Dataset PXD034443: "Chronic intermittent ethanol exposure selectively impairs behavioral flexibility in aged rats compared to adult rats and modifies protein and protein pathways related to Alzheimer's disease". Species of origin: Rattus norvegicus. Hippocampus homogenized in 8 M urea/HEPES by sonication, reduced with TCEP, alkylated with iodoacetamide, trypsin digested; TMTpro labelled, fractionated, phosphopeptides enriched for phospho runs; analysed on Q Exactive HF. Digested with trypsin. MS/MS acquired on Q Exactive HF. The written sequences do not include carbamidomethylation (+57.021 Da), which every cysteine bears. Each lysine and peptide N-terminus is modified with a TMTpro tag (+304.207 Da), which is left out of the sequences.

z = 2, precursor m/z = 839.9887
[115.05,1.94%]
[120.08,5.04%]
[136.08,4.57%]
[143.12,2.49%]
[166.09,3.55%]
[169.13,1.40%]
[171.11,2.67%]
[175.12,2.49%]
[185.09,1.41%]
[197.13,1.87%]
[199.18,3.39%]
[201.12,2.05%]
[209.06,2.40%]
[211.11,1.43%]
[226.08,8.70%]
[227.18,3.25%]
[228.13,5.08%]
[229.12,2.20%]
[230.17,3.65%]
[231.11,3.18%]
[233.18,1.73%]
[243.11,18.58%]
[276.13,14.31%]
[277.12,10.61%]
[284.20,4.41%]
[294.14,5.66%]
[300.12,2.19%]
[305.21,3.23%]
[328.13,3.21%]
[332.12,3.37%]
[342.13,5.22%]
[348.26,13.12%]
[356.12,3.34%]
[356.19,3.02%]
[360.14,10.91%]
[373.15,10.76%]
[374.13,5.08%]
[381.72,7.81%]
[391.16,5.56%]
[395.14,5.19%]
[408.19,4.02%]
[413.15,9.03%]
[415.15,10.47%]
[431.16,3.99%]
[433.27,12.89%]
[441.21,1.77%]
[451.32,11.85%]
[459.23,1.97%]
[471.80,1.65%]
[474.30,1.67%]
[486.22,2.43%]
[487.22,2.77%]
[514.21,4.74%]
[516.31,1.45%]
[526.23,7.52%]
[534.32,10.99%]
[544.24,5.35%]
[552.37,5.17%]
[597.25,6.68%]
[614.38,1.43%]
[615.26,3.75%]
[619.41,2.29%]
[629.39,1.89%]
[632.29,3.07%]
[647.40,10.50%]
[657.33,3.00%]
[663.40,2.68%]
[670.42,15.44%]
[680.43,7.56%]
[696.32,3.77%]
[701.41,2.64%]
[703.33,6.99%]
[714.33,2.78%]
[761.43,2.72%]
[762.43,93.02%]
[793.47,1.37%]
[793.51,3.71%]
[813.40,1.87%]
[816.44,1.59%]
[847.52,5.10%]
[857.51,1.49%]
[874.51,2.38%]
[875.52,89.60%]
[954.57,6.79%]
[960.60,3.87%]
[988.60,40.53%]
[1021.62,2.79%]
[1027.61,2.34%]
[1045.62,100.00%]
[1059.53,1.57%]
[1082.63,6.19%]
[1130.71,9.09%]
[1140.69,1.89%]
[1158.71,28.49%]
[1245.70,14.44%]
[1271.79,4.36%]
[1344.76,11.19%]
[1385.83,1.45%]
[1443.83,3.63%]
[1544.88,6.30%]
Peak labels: 1045.62 = b7; 762.43 = b4; 875.52 = b5; 988.60 = b6; 1158.71 = b8; 243.11 = internal NQ; 276.13 = y2-H2O; 433.27 = b1; 534.32 = b2; 277.12 = y2-NH3; 647.40 = b3; 1130.71 = a8; 294.14 = y2; 391.16 = y3-NH3; 847.52 = a5; 228.13 = internal IN; 120.08 = immonium F; 284.20 = internal LLG; 1271.79 = b9; 408.19 = y3; 960.60 = a6; 166.09 = y1; 199.18 = internal LL-CO; 227.18 = internal LL; 305.21 = whole tag; 356.19 = internal INQ; 171.11 = internal LG; 143.12 = internal LG-CO; 1027.61 = b7-H2O; 619.41 = a3; 229.12 = internal LD; 201.12 = internal LD-CO; 629.39 = b3-H2O; 1140.69 = b8-H2O; 857.51 = b5-H2O; 1385.83 = b10; 516.31 = b2-H2O
Matches:
1. QTLDLLGLINQF - 99%
PTMs: only the fixed ones | Elemental formula: C71[13C]7H128N16[15N]2O22 | Calculated mass: 1677.9626 Da | Precursor mass error: +0.1 ppm | Intensity explained: 63% | Backbone bonds with an ion: 11 of 11 | Protein: G-protein coupled receptor 37-like 1 (Gpr37l1, Q9QYC5) | Position in protein: 392-403 | Species: Rattus norvegicus | Measured neutral mass: 1677.963 Da | Termini: one end was not made by the enzyme | Order taken from the database: none